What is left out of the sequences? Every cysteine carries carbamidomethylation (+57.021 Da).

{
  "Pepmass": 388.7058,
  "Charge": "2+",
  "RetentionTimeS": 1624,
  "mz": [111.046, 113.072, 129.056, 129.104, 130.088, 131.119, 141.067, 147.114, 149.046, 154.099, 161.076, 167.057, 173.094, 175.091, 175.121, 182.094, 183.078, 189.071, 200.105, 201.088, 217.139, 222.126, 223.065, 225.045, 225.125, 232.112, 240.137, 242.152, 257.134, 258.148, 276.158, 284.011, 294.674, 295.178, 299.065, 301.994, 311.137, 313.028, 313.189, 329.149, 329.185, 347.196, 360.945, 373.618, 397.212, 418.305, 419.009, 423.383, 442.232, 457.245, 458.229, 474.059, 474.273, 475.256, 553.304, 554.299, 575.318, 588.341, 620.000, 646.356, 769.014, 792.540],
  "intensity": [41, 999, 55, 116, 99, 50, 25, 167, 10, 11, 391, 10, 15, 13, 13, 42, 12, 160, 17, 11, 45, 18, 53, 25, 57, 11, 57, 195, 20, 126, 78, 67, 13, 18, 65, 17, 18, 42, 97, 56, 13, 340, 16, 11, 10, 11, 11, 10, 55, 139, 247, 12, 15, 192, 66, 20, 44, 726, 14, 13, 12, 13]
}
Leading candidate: GMLQAEK
Posterior probability: 99%
PTMs: none; Calculated monoisotopic mass: 775.3898 Da; Mass error: +9.3 ppm; Intensity explained: 62%; Stretches of unproven order: G1-M2
Fragment ions:
mz,ion
588.341,y5
161.076,a2
347.196,y3
458.229,y4-NH3
242.152,int(LQ)
475.256,y4
147.114,y1
189.071,b2
457.245,y4-H2O
258.148,y2-H2O
129.104,y1-H2O
130.088,y1-NH3
313.189,int(LQA)
276.158,y2
329.149,int(QAE)
442.232,int(LQAE)
311.137,int(QAE-H2O)
200.105,int(QA)
173.094,int(AE-CO)
294.674,y5++
329.185,y3-H2O
183.078,int(AE-H2O)
201.088,int(AE)

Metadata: The material is from Homo sapiens. The peptides come from proteins digested with trypsin. Ions fragmented via HCD.